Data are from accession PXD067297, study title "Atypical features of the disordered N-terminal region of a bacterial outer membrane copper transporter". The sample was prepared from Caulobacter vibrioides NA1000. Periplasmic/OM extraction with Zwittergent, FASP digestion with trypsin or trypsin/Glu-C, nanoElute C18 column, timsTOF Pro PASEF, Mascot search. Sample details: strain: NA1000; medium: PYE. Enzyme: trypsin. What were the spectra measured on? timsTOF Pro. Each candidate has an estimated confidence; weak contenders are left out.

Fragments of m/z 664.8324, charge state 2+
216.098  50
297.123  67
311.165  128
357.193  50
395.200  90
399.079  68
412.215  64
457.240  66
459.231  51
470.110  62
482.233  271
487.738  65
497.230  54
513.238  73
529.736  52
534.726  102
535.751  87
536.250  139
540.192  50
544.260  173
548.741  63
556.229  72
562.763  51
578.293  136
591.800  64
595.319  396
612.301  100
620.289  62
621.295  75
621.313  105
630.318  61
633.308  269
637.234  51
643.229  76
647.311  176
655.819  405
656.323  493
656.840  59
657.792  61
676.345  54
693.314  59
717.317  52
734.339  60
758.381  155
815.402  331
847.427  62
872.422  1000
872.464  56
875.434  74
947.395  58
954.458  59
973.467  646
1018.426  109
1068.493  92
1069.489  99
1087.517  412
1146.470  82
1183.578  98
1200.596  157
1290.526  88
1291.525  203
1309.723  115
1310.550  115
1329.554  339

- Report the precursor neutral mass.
  With 1.00728 as the proton mass, (m/z − 1.00728) × 2 = 1327.650 Da.

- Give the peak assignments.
  216.098 -> int. NT | 395.200 -> y3 | 457.240 -> b5 | 482.233 -> y4 | 497.230 -> b6-NH3 | 535.751 -> y10-NH3^2+ | 544.260 -> y10^2+ | 578.293 -> y5-NH3 | 591.800 -> y11-H2O^2+ | 595.319 -> y5 | 655.819 -> parent-H2O^2+ | 656.323 -> parent-NH3^2+ | 717.317 -> b8-NH3 | 734.339 -> b8 | 758.381 -> y6 | 815.402 -> y7 | 847.427 -> b9 | 872.422 -> y8 | 973.467 -> y9 | 1087.517 -> y10 | 1183.578 -> y11-NH3 | 1200.596 -> y11

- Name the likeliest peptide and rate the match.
  AGLNTGGYLSGYR
How sure: 99%
Also possible: none

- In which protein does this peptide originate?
  2-oxoacid ferredoxin oxidoreductase Vor (vor, A0A0H3CCR2), residues 41 to 53.

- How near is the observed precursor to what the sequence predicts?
  Since the calculated m/z is 664.8333, the error works out to -1.4 ppm.

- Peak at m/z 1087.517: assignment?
  m/z 1087.517 is assigned as y10, that is, the last 10 residues (NTGGYLSGYR), charge 1+.